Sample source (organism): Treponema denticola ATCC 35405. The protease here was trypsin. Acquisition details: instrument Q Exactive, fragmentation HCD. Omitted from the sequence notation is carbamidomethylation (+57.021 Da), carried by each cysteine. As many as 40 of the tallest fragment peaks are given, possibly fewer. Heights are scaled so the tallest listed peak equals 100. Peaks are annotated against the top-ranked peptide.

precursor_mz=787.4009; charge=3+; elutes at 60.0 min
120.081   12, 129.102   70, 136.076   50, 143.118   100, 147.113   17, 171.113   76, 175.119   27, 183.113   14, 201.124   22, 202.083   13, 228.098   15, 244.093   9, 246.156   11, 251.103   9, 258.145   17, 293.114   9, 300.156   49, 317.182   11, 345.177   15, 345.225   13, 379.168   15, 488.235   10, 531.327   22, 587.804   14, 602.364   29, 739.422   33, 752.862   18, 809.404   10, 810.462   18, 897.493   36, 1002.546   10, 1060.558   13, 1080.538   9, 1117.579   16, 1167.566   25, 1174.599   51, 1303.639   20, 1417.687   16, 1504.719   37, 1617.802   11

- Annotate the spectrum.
  175.119: y(1)+ | 246.156: y(2)+ | 345.225: y(3)+ | 531.327: y(5)+ | 602.364: y(6)+ | 739.422: y(7)+ | 810.462: y(8)+ | 897.493: y(9)+ | 1060.558: y(10)+ | 1117.579: y(11)+ | 1174.599: y(12)+ | 587.804: y(12)++ | 1303.639: y(13)+ | 1417.687: y(14)+ | 1504.719: y(15)+ | 752.862: y(15)++ | 1617.802: y(16)+ | 809.404: y(16)++ | 171.113: b(2)+ | 300.156: b(3)+ | 143.118: a(2)+ | 183.113: internal-IS-H2O | 201.124: internal-IS | 202.083: internal-SN | 244.093: internal-NE | 251.103: internal-YS | 258.145: internal-TGV | 345.177: internal-VSTG | 136.076: Y immonium

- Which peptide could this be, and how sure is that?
  GIEVSTGVISNEGGYSAHASVVAR (very strong)

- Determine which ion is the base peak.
  m/z 143.118 corresponds to a(2)+, i.e. the first 2 residues (GI), charge 1+, minus CO.

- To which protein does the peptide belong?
  Pyruvate, phosphate dikinase (TDE_0844, Q73PF5), residues 425 to 448.

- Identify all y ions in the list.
  y1, y2, y3, y5, y6, y7, y8, y9, y10, y11, y12, y13, y14, y15 and y16.